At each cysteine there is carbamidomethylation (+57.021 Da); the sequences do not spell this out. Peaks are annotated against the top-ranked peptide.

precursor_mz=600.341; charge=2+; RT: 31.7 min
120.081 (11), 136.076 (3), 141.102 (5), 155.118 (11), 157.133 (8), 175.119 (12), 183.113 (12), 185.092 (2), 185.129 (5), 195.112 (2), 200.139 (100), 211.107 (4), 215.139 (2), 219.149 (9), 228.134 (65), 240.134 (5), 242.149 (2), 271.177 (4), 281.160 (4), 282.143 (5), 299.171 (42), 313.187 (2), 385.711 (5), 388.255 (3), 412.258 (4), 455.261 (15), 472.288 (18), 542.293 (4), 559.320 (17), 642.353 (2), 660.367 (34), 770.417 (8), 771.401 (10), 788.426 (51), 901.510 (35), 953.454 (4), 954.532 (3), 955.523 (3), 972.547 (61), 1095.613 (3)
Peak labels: y1 at 175.119, y4 at 472.288, y5 at 559.320, y6 at 660.367, y7 at 788.426, y8 at 901.510, y9 at 972.547, b2 at 228.134, b3 at 299.171, b4 at 412.258, y4-NH3 at 455.261, y5-NH3 at 542.293, y6-H2O at 642.353, y7-H2O at 770.417, y7-NH3 at 771.401, y7-H2O²⁺ at 385.711, y9-H2O at 954.532, y9-NH3 at 955.523, b2-NH3 at 211.107, b3-H2O at 281.160, b3-NH3 at 282.143, a2 at 200.139, a3 at 271.177, int(IA-CO) at 157.133, int(SP) at 185.092, int(IA) at 185.129, int(IQ) at 242.149, int(AIQ) at 313.187
Candidates:
1. NIAIQTSPSLR: 99%
Matched intensity: 88%
Bonds covered: 7 of 10
Observed mass: 1198.667 Da
Order taken from the database: N1-I2, P8-L10

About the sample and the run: MS/MS fragmentation: HCD. The sample consists of synthetic peptides.